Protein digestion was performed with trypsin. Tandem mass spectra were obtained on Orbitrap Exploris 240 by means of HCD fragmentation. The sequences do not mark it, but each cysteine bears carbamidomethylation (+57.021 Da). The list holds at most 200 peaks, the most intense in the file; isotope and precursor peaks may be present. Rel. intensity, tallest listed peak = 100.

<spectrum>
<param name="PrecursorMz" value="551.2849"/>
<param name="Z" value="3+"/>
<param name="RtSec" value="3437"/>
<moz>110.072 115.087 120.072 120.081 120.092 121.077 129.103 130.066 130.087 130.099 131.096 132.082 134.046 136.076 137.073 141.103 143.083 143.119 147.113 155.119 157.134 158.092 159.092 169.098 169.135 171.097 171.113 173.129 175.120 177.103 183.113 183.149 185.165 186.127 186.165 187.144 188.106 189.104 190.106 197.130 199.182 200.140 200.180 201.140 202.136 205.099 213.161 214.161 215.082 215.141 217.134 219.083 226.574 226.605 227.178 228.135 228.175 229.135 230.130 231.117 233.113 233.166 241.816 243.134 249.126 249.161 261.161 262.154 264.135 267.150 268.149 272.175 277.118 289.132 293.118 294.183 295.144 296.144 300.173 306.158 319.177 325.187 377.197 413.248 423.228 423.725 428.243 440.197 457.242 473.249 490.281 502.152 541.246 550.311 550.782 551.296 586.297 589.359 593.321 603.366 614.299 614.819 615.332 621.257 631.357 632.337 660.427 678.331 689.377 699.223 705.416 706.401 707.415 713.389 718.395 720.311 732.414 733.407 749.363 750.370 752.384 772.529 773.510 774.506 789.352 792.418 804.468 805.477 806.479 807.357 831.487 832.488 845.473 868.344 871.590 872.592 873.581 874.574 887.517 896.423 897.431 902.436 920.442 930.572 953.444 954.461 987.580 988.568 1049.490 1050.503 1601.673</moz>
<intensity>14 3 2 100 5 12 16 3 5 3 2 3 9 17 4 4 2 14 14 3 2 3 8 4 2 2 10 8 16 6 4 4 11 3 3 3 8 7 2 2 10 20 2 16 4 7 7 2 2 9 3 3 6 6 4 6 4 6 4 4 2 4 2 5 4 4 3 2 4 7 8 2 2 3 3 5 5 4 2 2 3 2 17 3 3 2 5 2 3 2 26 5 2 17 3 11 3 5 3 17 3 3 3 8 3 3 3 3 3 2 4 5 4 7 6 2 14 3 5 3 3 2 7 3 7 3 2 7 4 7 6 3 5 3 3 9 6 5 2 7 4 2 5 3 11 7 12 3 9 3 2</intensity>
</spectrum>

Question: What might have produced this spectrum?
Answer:
1. KFDN[Deamidated]DVSLEIIAMR - 95%

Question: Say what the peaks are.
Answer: F immonium = 120.08 | y1-NH3 = 158.09 | y1 = 175.12 | y3++ = 189.10 | y2-NH3 = 289.13 | y2 = 306.16 | y3 = 377.20 | y4-NH3 = 473.25 | y4 = 490.28 | y5 = 603.37 | b5 = 621.26 | b6 = 720.31 | y6 = 732.41 | b7-H2O = 789.35 | b7 = 807.36 | b8-H2O = 902.44 | b8 = 920.44 | b9 = 1049.49